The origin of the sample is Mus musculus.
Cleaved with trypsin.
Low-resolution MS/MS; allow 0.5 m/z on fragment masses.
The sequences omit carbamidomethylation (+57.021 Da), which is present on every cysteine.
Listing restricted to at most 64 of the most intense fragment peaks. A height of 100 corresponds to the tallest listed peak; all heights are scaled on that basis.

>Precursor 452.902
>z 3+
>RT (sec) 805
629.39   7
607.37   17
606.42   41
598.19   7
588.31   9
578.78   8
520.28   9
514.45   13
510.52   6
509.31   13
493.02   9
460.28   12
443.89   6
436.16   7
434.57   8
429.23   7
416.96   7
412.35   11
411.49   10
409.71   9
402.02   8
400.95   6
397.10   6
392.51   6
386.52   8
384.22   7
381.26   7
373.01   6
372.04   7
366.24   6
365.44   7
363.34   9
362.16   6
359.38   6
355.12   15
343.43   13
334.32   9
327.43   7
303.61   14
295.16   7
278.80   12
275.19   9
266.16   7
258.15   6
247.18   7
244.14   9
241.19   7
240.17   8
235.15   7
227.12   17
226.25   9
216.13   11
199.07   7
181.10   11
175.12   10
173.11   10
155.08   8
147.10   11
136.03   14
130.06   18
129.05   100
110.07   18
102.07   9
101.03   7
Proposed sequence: EDQYSKPPHKK
Probability correct: 99%
PTMs: none
Formula: C60H93N17O19
Calculated monoisotopic mass: 1355.6834 Da
Intensity explained: 42%
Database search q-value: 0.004
Protein: Fibronectin type III domain-containing protein 3B (Fndc3b, Q6NWW9)
Position in protein: 184-194
Residues whose order the peaks leave open: E1-Q3, S5-K6
Assigned peaks: 102.07 a(1), 110.07 imm(H), 129.05 y(1)-H2O, 136.03 imm(Y), 147.10 y(1), 227.12 b(2)-H2O, 258.15 y(2)-NH3, 275.19 y(2), 355.12 b(3)-H2O, 411.49 y(7)++, 412.35 y(3), 493.02 y(8)++, 509.31 y(4), 606.42 y(5), 607.37 y(5) isotope